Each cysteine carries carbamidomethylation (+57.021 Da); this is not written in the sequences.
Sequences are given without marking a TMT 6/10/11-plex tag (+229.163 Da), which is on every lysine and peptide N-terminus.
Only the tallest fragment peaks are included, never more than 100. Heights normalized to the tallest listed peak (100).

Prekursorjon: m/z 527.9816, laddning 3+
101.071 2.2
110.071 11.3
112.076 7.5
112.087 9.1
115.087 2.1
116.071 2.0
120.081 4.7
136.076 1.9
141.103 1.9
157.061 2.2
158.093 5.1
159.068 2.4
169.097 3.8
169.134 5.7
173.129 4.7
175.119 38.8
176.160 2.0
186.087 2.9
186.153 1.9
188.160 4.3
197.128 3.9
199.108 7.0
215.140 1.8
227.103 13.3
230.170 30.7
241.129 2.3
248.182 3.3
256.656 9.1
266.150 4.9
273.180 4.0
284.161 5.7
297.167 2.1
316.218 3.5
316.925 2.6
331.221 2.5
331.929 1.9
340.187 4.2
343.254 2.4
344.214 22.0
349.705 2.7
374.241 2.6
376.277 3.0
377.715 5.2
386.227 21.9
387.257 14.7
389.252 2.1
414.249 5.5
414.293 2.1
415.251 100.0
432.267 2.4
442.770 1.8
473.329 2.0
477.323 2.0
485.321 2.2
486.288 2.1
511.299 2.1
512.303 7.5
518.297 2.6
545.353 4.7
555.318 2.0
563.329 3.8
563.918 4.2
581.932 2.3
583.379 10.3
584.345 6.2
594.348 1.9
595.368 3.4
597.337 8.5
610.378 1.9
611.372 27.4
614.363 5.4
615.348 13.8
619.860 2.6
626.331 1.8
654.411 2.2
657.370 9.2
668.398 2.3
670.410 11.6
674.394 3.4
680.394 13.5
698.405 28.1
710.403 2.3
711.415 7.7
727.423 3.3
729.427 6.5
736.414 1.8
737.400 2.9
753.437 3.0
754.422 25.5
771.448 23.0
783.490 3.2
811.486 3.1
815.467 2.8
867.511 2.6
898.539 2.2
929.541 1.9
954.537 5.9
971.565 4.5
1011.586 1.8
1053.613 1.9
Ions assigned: 175.12 y(1), 331.22 y(2), 432.27 y(3), 545.35 y(4), 273.18 y(4)^2, 674.39 y(5), 771.45 y(6), 386.23 y(6)^2, 442.77 y(7)^2, 971.57 y(8), 486.29 y(8)^2, 584.35 y(10)^2, 619.86 y(11)^2, 344.21 b(1), 415.25 b(2), 512.30 b(3), 611.37 b(4), 698.41 b(5), 811.49 b(6), 158.09 y(1)-17, 657.37 y(5)-17, 753.44 y(6)-18, 754.42 y(6)-17, 377.72 y(6)-17^2, 867.51 y(7)-17, 954.54 y(8)-17, 1053.61 y(9)-17, 594.35 b(4)-17, 680.39 b(5)-18, 316.22 a(1), 387.26 a(2), 583.38 a(4), 670.41 a(5), 783.49 a(6), 141.10 int(AP-28), 169.10 int(AP), 169.13 int(PV-28), 197.13 int(PV), 199.11 int(PE-28), 215.14 int(LT), 227.10 int(PE), 266.15 int(PVS-18), 284.16 int(PVS), 340.19 int(LPE), 597.34 int(PELTR), 112.09 imm. R-17, 230.17 tag ion
Best match: NAPVSLPELTRR, secure
Elemental formula: C66[13C]4H121N20[15N]O20; Monoisotopic mass: 1580.9201 Da; Share of listed intensity explained: 74%; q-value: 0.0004; From protein: Gem-associated protein 5 (Gemin5, Q8BX17); Residues: 1420-1431; Protein's organism: Mus musculus; Precursor neutral mass: 1580.923 Da; Stretches of unproven order: none

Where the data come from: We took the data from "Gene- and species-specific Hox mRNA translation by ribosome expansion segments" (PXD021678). The origin of the sample is Mus musculus. Sample details: strain: C3H/10T1/2; material: cell lysate; extract: 4xS1m aptamer RNA pulldown, RNase A eluate. The enzyme used for digestion was trypsin. Tandem mass spectra were obtained on LTQ Orbitrap Elite by means of HCD fragmentation.